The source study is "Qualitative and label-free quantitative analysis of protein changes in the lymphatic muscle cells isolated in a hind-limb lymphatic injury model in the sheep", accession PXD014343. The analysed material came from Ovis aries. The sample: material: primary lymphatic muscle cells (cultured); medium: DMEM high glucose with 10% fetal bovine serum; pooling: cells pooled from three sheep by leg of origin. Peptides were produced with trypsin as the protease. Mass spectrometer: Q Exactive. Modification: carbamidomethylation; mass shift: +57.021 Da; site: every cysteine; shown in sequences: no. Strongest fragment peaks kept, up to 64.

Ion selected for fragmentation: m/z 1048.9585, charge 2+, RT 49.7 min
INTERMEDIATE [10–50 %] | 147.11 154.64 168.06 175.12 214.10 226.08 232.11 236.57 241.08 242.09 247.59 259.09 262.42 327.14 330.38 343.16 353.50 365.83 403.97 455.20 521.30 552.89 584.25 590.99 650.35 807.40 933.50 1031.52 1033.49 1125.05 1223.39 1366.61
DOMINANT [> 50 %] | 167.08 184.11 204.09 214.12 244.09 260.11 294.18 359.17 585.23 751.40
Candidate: QMVNEEEENQDTENIFK, 0.99
Elemental formula: C86H133N23O36S
Monoisotopic mass: 2095.9004 Da
Error: +1.0 ppm
Explained intensity: 56%
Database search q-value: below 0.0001
Neutral mass: 2095.902 Da
Residues the ladder does not order: Q1-M2, N4-E6, E7-D11, N14-I15
Ion assignments: 147.11 (y1+), 214.12 (int VN), 226.08 (int NE-H2O), 232.11 (a2+), 241.08 (int EE-H2O), 242.09 (b2-H2O+), 244.09 (int NE), 259.09 (int EE), 260.11 (b2+), 294.18 (y2+), 343.16 (int VNE), 359.17 (b3+), 455.20 (b4-H2O+), 521.30 (y4+), 584.25 (b5-H2O+), 585.23 (b5-NH3+), 650.35 (y5+), 751.40 (y6+), 1366.61 (y11+)